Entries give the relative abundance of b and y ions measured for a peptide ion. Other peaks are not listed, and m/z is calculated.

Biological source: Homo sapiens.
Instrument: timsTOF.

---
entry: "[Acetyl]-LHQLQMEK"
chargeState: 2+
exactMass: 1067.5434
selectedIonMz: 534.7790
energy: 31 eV
mz_array: [276.155, 293.161, 407.196, 534.303, 535.254, 648.339, 776.397, 793.403, 913.456, 922.445]
intensity_array: [24, 12, 40, 100, 43, 14, 40, 26, 31, 14]
ann: ["y2", "b2", "y3", "b4", "y4", "y5", "y6", "b6", "y7", "b7"]

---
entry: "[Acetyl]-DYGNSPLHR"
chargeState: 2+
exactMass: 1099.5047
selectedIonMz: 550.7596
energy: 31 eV
mz_array: [312.178, 321.108, 378.130, 425.262, 492.173, 522.315, 579.205, 609.347, 676.257, 723.390, 780.411, 789.341, 926.400, 943.474]
intensity_array: [19, 53, 33, 7, 17, 100, 46, 79, 11, 31, 92, 8, 7, 18]
ann: ["y2", "b2", "b3", "y3", "b4", "y4", "b5", "y5", "b6", "y6", "y7", "b7", "b8", "y8"]

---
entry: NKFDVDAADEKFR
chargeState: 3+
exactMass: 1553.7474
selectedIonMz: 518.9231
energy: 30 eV
mz_array: [243.145, 290.166, 322.187, 347.680, 383.198, 390.214, 418.717, 431.209, 450.282, 476.230, 505.241, 525.764, 579.325, 583.278, 604.309, 617.291, 656.812, 694.352, 719.336, 720.859, 765.389, 790.373, 836.426, 861.410, 951.453, 976.437, 1050.521, 1105.480, 1165.548]
intensity_array: [46, 36, 33, 46, 59, 30, 22, 29, 27, 47, 12, 44, 36, 71, 22, 33, 42, 100, 31, 37, 67, 18, 42, 36, 42, 24, 13, 26, 16]
ann: ["b2", "y4++", "y2", "y5++", "y6++", "b3", "y7++", "b8++", "y3", "y8++", "b4", "y9++", "y4", "y10++", "b5", "b11++", "y11++", "y5", "b6", "y12++", "y6", "b7", "y7", "b8", "y8", "b9", "y9", "b10", "y10"]

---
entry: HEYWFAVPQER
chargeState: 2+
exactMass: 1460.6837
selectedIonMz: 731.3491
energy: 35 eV
mz_array: [267.109, 430.172, 529.273, 628.341, 699.378, 763.320, 834.357, 846.447, 933.425, 1032.526, 1195.589]
intensity_array: [99, 56, 56, 76, 99, 56, 100, 48, 58, 66, 34]
ann: ["b2", "b3", "y4", "y5", "y6", "b5", "b6", "y7", "b7", "y8", "y9"]

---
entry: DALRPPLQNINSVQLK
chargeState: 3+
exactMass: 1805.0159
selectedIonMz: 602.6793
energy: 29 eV
mz_array: [277.158, 300.155, 325.685, 388.255, 401.245, 446.256, 456.257, 458.267, 487.324, 503.277, 522.296, 553.309, 559.819, 574.356, 616.841, 675.891, 688.399, 753.941, 763.446, 801.483, 810.483, 891.505, 915.526, 1005.548, 1043.584, 1232.675]
intensity_array: [62, 52, 95, 33, 96, 70, 70, 30, 71, 100, 61, 52, 46, 38, 97, 77, 59, 49, 35, 48, 15, 82, 31, 35, 39, 19]
ann: ["b5++", "b3", "b6++", "y3", "y7++", "b8++", "b4", "y8++", "y4", "b9++", "y9++", "b5", "b10++", "y5", "b11++", "y12++", "y6", "y13++", "b7", "y7", "y14++", "b8", "y8", "b9", "y9", "b11"]

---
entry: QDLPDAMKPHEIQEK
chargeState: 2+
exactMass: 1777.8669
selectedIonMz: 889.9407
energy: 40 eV
mz_array: [357.177, 517.298, 640.294, 783.400, 880.452, 1262.583, 1422.705]
intensity_array: [46, 100, 67, 22, 44, 31, 39]
ann: ["b3", "y4", "b6", "y6", "y7", "b11", "y12"]

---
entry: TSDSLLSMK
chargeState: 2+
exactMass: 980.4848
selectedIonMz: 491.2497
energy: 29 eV
mz_array: [278.153, 304.114, 365.185, 391.146, 478.269, 591.353, 617.314, 678.385, 704.346, 793.412, 880.444]
intensity_array: [50, 70, 100, 37, 65, 26, 35, 26, 33, 58, 60]
ann: ["y2", "b3", "y3", "b4", "y4", "y5", "b6", "y6", "b7", "y7", "y8"]

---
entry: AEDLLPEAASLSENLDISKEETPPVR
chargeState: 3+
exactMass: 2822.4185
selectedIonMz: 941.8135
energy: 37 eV
mz_array: [316.114, 429.198, 542.282, 639.335, 957.494, 993.013, 1042.553, 1063.529, 1141.579, 1197.600]
intensity_array: [60, 52, 62, 39, 52, 76, 36, 32, 100, 28]
ann: ["b3", "b4", "b5", "b6", "y17++", "y18++", "y9", "b20++", "y21++", "b12"]

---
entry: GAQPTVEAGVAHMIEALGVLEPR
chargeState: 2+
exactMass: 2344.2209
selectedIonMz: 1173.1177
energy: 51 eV
mz_array: [272.172, 670.388, 683.336, 754.373, 811.394, 854.509, 910.463, 981.500, 983.552]
intensity_array: [46, 57, 100, 53, 68, 44, 31, 48, 28]
ann: ["y2", "y6", "b7", "b8", "b9", "y8", "b10", "b11", "y9"]

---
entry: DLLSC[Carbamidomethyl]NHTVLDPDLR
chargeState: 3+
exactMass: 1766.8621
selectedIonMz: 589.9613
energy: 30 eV
mz_array: [288.203, 342.202, 403.230, 414.235, 429.234, 500.283, 533.288, 590.309, 615.310, 670.325, 683.327, 713.841, 728.394, 770.383, 827.462, 840.367, 928.510, 941.415, 1040.483, 1065.569, 1268.594]
intensity_array: [54, 22, 35, 62, 26, 69, 21, 62, 27, 18, 28, 33, 28, 100, 32, 22, 34, 29, 25, 13, 17]
ann: ["y2", "b3", "y3", "y7++", "b4", "y4", "y9++", "y10++", "y5", "y11++", "b12++", "y12++", "y6", "y13++", "y7", "b7", "y8", "b8", "b9", "y9", "b11"]

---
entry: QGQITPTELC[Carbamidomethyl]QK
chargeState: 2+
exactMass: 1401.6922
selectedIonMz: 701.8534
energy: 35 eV
mz_array: [314.146, 427.230, 435.202, 528.278, 548.286, 677.329, 778.376, 875.429, 968.505, 976.477, 1089.561, 1128.535, 1217.620, 1274.641]
intensity_array: [77, 25, 63, 51, 27, 53, 28, 78, 21, 100, 20, 31, 17, 20]
ann: ["b3", "b4", "y3", "b5", "y4", "y5", "y6", "y7", "b9", "y8", "y9", "b10", "y10", "y11"]

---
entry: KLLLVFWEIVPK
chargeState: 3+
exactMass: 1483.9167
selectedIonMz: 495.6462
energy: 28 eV
mz_array: [244.166, 343.234, 355.270, 456.318, 468.354, 567.423, 585.361, 714.491, 771.440, 900.571, 918.508, 1029.613]
intensity_array: [13, 45, 33, 15, 100, 59, 55, 50, 85, 38, 40, 27]
ann: ["y2", "y3", "b3", "y4", "b4", "b5", "y5", "b6", "y6", "b7", "y7", "b8"]

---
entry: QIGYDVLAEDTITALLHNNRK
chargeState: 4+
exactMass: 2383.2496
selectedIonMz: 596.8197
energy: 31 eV
mz_array: [299.171, 417.257, 447.767, 462.235, 531.300, 533.809, 577.262, 590.352, 640.875, 668.359, 676.330, 698.389, 762.910, 781.443, 789.414, 798.429, 854.971, 860.451, 894.527, 965.564, 989.494, 1066.612, 1104.521, 1179.696]
intensity_array: [43, 15, 56, 24, 25, 53, 47, 68, 100, 53, 35, 37, 46, 27, 30, 59, 32, 24, 36, 22, 24, 34, 28, 28]
ann: ["b3", "y3", "y7++", "b4", "y4", "y9++", "b5", "y10++", "y11++", "y5", "b6", "y12++", "y13++", "y6", "b7", "y14++", "y15++", "b8", "y7", "y8", "b9", "y9", "b10", "y10"]

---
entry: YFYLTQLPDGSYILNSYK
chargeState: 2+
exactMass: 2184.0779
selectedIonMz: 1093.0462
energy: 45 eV
mz_array: [397.208, 474.202, 511.251, 688.334, 737.419, 816.393, 929.477, 1044.536, 1256.616, 1598.806]
intensity_array: [70, 35, 100, 67, 69, 60, 99, 63, 55, 67]
ann: ["y3", "b3", "y4", "b5", "y6", "b6", "b7", "y9", "y11", "y14"]